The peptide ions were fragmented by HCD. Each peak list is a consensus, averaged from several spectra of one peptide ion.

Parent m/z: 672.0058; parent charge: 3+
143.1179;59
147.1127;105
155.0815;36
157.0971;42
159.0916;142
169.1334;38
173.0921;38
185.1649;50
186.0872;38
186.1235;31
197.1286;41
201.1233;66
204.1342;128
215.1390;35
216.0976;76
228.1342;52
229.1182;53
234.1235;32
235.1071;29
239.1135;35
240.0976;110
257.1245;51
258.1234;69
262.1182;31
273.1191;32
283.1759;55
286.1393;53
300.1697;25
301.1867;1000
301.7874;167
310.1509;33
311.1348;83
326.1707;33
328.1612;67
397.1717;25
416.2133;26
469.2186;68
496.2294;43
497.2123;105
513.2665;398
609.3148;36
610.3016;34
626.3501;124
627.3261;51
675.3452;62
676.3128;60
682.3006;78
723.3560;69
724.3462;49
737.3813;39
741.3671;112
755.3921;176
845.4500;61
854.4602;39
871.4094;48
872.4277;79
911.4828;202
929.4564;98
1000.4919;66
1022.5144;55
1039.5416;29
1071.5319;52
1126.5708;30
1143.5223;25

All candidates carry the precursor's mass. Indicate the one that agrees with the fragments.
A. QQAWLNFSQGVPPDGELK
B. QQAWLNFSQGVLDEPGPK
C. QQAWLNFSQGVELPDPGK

Select C (QQAWLNFSQGVELPDPGK).

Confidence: 99%
Peak annotations: 147.11 [y1], 204.13 [y2], 301.19 [y3], 416.21 [y4], 513.27 [y5], 626.35 [y6], 755.39 [y7], 854.46 [y8], 911.48 [y9], 1039.54 [y10], 1126.57 [y11], 257.12 [b2], 328.16 [b3], 627.33 [b5], 741.37 [b6], 186.12 [y2-H2O], 283.18 [y3-H2O], 737.38 [y7-H2O], 1022.51 [y10-NH3], 239.11 [b2-H2O], 240.10 [b2-NH3], 310.15 [b3-H2O], 311.13 [b3-NH3], 496.23 [b4-H2O], 497.21 [b4-NH3], 609.31 [b5-H2O], 610.30 [b5-NH3], 723.36 [b6-H2O], 724.35 [b6-NH3], 871.41 [b7-NH3], 1143.52 [b10-NH3], 300.17 [a3], 155.08 [int. PG], 157.10 [int. GV], 186.09 [int. QG], 201.12 [int. VE-CO], 216.10 [int. SQ], 228.13 [int. LN], 229.12 [int. VE], 234.12 [int. NF-CO], 235.11 [int. FS], 258.12 [int. AW], 262.12 [int. NF], 273.12 [int. SQG], 286.14 [int. GVE], 326.17 [int. LPD], 159.09 [imm(W)]